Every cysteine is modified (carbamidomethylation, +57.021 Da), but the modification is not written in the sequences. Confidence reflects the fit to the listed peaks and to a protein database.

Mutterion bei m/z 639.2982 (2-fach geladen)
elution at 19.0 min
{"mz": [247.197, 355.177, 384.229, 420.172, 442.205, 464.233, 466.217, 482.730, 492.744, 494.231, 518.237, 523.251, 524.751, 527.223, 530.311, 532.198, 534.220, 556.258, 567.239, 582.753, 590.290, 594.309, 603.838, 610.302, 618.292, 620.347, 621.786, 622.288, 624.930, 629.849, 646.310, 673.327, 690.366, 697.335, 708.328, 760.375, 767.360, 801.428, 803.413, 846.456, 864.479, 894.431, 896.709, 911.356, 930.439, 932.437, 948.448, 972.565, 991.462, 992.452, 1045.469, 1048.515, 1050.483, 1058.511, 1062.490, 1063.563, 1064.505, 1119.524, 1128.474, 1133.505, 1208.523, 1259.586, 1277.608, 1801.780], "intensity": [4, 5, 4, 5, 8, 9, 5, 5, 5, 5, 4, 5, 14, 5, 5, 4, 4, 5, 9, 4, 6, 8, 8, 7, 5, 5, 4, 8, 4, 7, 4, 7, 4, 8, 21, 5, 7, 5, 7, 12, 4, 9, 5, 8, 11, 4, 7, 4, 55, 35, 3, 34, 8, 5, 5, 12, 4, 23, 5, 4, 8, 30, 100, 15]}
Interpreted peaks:
ion	m/z
y9-CH4SO(2+)	492.744
y4	494.231
y9(2+)	524.751
y6	708.328
y8	991.462
y10	1119.524
Top hit: ASAGPWDVEM[+15.9949]AK
Certainty: 0.90
Also possible: none
Elemental formula: C55H84N14O19S
Calculated mass: 1276.5758 Da
Error: +4.7 ppm
Share of listed intensity explained: 19%
Stretches of unproven order: A1-S2, P5-W6, D7-V8, E9-K12

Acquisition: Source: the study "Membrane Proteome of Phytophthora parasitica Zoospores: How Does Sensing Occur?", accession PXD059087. Organism(s): Phytophthora nicotianae. Protease used: trypsin. The experiment used timsTOF Pro as its mass spectrometer.